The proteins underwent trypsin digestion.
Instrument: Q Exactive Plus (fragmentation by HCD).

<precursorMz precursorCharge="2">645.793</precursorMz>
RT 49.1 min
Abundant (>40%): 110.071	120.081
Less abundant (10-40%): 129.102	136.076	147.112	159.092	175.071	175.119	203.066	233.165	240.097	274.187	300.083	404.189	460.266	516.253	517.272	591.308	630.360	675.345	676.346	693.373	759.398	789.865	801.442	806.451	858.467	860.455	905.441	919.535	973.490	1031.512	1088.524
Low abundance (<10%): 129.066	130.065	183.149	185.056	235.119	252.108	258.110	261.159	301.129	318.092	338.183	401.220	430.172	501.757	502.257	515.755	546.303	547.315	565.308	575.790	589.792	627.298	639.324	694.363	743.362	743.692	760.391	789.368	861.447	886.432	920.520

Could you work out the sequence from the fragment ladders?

Precursor m/z 645.793, charge 2+, neutral mass 1289.571 Da.

Here is the y series, read from the C-terminus and starting from water plus a proton (19.018):
y1 175.119: +156.101 = R
y2 274.187: +99.068 = V
y3 460.266: +186.079 = W
y4 591.308: +131.042 = M
y6 801.442: +210.134 = a gap, perhaps L/I + P
y7 858.467: +57.025 = G
y8 973.490: +115.023 = D
y9 1088.524: +115.034 = D
Last y -> MH+ (whole peptide): 202.05 = a gap, perhaps D + S

In the b series, reading runs from the N-terminus and begins at a proton (1.007):
b2 203.066: +202.059 = a gap, perhaps A + M, or D + S
b3 318.092: +115.026 = D

Sequence with mass gaps: <202.059>DDG<210.134>MWVR.

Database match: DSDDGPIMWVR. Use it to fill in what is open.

The gap of 202.059 is DS, calculated 202.059.
The gap of 210.134 is PI, calculated 210.137.
Its calculated mass is 1289.571 Da, and the precursor gives 1289.571.

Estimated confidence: 0.99
Fragment annotation: imm. W 159.092 | a2 175.071 | y1 175.119 | b2-H2O 185.056 | b2 203.066 | y2 274.187 | b3-H2O 300.083 | b3 318.092 | y6 2+ 401.220 | y3 460.266 | y4 591.308 | y6 801.442 | y7 858.467 | y8 973.490 | y9 1088.524